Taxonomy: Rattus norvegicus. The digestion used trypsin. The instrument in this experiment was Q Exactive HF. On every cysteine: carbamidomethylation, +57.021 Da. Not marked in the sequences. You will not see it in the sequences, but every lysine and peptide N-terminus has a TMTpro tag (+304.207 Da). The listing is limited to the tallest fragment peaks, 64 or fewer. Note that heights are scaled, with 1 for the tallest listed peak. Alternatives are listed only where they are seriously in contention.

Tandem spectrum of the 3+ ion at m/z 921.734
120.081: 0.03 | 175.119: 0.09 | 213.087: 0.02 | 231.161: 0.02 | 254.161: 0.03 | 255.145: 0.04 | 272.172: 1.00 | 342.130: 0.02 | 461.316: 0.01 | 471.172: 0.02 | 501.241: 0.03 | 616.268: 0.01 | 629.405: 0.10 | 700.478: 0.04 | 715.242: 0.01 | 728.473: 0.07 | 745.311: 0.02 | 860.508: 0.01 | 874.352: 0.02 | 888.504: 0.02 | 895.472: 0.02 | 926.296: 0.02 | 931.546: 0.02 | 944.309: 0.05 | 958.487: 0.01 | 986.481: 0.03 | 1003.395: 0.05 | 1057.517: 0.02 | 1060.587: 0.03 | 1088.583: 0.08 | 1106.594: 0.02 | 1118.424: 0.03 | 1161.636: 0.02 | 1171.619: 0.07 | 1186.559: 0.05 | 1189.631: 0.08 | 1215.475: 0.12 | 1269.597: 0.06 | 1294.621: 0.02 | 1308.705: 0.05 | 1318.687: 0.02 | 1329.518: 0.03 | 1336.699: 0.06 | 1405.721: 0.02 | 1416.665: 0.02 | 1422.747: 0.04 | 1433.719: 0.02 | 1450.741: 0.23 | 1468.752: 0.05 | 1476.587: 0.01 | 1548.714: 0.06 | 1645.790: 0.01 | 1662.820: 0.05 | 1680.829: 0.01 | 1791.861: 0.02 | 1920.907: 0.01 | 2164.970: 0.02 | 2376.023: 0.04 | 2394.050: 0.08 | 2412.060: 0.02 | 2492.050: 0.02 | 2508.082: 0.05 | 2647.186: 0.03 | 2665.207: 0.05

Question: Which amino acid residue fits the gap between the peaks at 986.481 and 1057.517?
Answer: Here the gap is 71.036, a match for alanine (A) with its residue mass of 71.037.

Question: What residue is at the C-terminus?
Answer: Arginine [R].

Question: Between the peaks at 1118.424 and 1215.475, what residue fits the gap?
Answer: Here the gap is 97.051, a match for proline (P) with its residue mass of 97.053.

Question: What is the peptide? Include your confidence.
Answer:
- RVS[Phospho]VCAETFNPDEEEDNDPR	firm, 99%

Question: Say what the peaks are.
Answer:
120.08	F immonium
175.12	y1
213.09	PD internal
231.16	b1^2
254.16	y2-H2O
255.15	y2-NH3
272.17	y2
342.13	PDE internal
461.32	b1
471.17	PDEE internal
501.24	y4
616.27	y5
629.41	b3-H3PO4
715.24	PDEEED internal
728.47	b4-H3PO4
745.31	y6
874.35	y7
888.50	b5-H3PO4
958.49	a5
986.48	b5
1003.40	y8
1057.52	b6
1088.58	b7-H3PO4
1118.42	y9
1186.56	b7
1189.63	b8-H3PO4
1215.48	y10
1269.60	b8-H2O
1329.52	y11
1336.70	b9-H3PO4
1416.67	b9-H2O
1450.74	b10-H3PO4
1476.59	y12
1548.71	b10
1662.82	b12-H3PO4
1791.86	b13-H3PO4
1920.91	b14-H3PO4
2164.97	b16-H3PO4
2394.05	b18-H3PO4